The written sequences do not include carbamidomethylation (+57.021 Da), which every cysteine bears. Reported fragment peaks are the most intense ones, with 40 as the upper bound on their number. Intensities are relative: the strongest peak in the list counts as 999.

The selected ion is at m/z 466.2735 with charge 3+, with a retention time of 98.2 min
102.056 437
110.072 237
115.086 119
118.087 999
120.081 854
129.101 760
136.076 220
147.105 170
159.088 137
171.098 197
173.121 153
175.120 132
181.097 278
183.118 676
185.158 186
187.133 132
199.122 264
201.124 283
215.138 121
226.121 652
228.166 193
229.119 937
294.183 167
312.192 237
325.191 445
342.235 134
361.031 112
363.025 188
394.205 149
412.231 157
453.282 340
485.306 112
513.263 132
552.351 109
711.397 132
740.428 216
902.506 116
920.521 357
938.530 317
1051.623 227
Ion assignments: 118.087: y1, 453.282: b4, 552.351: b5, 740.428: b7, 938.530: b9, 1051.623: b10, 229.119: y2-H2O, 920.521: b9-H2O, 294.183: internal PTL-H2O, 312.192: internal PTL, 513.263: internal PQVST, 102.056: E immonium
Top hit: KVPQVSTPTLVEV
How sure: 99%
PTMs: none; Calculated monoisotopic mass: 1395.7973 Da; Precursor mass error: +1.0 ppm; Explained intensity: 38%; Backbone bonds with an ion: 6 of 12; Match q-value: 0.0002; Observed mass: 1395.799 Da; Residues the ladder does not order: K1-Q4, S6-T7, P8-T9, V11-E12

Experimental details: organism=Homo sapiens. Sample conditions: material: saliva. The proteins underwent trypsin digestion. Spectra were acquired on Q Exactive.